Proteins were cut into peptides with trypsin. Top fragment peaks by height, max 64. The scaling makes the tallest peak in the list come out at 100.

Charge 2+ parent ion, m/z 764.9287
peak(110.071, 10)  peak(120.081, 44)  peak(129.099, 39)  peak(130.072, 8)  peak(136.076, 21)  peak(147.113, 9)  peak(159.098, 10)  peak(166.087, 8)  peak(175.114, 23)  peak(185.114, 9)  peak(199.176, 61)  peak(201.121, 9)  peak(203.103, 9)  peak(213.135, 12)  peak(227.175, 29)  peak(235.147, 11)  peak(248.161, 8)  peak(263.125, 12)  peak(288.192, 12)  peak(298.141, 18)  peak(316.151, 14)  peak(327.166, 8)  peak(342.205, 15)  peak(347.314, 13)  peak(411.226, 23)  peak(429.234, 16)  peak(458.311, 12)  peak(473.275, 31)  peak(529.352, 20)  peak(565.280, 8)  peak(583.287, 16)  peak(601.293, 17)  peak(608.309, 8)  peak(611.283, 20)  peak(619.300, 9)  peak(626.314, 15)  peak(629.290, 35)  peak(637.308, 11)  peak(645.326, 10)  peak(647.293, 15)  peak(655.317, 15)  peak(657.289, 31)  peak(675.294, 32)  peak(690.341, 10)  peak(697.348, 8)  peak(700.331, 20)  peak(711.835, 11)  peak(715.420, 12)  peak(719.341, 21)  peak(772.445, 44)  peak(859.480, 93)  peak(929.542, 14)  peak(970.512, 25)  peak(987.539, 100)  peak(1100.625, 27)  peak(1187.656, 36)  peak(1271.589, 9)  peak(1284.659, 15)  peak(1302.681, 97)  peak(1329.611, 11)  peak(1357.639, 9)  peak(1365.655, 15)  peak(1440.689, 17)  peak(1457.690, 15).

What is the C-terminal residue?
R, arginine.

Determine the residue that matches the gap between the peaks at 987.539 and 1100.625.
Subtraction gives 113.086, which matches the residue mass of leucine or isoleucine (L/I) (113.084).

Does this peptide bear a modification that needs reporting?
Modifications to report: none.

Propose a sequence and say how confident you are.
IIDSLQSGWAGILR, probability 99%

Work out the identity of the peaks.
b_2 at 227.175 | internal IDS-H2O at 298.141 | internal IDS at 316.151 | b_3 at 342.205 | b_4-H2O at 411.226 | b_4 at 429.234 | y_4 at 458.311 | y_5 at 529.352 | y_6 at 715.420 | y_7 at 772.445 | y_8 at 859.480 | y_9-NH3 at 970.512 | y_9 at 987.539 | y_10 at 1100.625 | y_11 at 1187.656 | y_12-H2O at 1284.659 | y_12 at 1302.681

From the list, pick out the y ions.
y4, y5, y6, y7, y8, y9, y10, y11 and y12.

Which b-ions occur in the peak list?
b2, b3 and b4.